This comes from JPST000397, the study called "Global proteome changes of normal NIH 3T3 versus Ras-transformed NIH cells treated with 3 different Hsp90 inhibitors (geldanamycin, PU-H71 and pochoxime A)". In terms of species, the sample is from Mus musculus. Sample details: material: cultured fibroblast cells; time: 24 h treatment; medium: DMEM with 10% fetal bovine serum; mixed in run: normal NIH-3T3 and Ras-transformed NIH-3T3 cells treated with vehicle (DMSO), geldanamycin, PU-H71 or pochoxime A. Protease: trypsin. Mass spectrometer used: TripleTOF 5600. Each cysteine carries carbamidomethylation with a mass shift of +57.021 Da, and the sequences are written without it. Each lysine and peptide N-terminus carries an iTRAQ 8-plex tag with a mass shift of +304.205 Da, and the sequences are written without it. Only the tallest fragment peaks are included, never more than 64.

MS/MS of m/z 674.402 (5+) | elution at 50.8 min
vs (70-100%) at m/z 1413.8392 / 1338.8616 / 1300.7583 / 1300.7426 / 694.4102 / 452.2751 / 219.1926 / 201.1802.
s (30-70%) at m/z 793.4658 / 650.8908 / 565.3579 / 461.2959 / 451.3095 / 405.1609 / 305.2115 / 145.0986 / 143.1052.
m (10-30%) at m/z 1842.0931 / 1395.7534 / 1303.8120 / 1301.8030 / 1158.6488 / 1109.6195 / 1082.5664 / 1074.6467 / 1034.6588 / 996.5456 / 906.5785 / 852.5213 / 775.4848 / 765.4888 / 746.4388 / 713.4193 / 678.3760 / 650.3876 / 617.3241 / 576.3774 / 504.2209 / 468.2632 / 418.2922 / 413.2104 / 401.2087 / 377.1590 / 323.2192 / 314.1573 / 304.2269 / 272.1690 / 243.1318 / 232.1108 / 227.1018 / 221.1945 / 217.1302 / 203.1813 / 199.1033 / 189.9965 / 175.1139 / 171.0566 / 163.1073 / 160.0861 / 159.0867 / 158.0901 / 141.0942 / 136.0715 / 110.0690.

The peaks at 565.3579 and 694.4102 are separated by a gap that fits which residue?
The interval measures 129.0523 and matches glutamate (E), residue mass 129.0426.

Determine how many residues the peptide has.
The peptide has 20 residues.

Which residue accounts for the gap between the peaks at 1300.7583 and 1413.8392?
Taking the difference yields 113.0809, in agreement with leucine or isoleucine (L/I), residue mass 113.0841.

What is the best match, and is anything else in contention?
FLEVIKPFCVILPEIQKPER (very high, 99%)

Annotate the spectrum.
694.4102 b3 | 1300.7583 y8 | 1338.8616 b6 | 452.2751 b1 | 1413.8392 y9 | 305.2115 tag ion | 405.1609 internal PFC | 650.8908 y8^2+ | 565.3579 b2 | 793.4658 b4 | 401.2087 y3 | 1842.0931 b10 | 1074.6467 y6 | 158.0901 y1-NH3

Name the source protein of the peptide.
Protein transport protein Sec61 subunit alpha isoform 1 (Sec61a1, P61620), residues 5 to 24.

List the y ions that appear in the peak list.
y3, y6, y8 and y9.